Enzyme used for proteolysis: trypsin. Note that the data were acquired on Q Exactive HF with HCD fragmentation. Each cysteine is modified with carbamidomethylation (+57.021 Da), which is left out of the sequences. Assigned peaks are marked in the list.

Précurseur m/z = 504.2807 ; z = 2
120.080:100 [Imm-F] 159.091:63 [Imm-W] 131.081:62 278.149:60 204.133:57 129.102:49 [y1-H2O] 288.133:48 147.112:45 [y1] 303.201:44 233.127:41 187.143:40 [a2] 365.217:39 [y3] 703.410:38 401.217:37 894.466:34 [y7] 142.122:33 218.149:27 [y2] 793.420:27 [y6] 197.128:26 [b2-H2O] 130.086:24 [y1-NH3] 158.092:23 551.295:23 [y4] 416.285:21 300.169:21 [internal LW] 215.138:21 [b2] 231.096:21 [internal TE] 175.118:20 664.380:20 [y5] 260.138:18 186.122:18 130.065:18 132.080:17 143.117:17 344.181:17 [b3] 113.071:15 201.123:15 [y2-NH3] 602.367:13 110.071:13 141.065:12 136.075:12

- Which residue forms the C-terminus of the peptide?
  Lysine, i.e. K.

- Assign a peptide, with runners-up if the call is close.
  ITELWFAK - confident

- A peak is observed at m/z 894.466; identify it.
  Ion: y7. m/z: 894.466. Corresponds to the last 7 residues (TELWFAK), charge 1+.

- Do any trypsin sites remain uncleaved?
  None were missed.